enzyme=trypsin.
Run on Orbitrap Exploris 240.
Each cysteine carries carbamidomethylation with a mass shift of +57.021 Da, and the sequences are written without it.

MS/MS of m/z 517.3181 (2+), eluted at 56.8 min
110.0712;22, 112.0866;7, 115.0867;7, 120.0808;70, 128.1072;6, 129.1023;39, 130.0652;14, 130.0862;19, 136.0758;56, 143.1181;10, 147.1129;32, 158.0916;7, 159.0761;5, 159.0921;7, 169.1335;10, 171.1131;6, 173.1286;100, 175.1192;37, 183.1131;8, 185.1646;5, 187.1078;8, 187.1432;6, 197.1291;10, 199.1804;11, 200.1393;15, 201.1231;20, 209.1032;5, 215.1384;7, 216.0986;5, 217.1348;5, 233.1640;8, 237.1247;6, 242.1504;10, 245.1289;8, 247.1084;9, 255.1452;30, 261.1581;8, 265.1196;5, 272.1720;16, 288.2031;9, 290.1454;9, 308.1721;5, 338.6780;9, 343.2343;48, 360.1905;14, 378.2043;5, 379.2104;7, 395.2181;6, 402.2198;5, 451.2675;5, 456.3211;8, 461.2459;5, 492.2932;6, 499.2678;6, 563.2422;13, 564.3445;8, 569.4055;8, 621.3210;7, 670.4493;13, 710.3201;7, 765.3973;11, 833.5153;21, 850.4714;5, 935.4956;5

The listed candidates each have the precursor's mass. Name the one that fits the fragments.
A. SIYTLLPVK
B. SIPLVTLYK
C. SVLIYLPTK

Answer: A

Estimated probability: 99%
Peak annotations: y_1-H2O+ = 129.1023 | y_1-NH3+ = 130.0862 | immonium Y = 136.0758 | y_1+ = 147.1129 | a_2+ = 173.1286 | b_2-H2O+ = 183.1131 | b_2+ = 201.1231 | y_3+ = 343.2343 | int IYT-H2O = 360.1905 | int IYT = 378.2043 | y_4+ = 456.3211 | y_5+ = 569.4055 | y_6+ = 670.4493 | y_7+ = 833.5153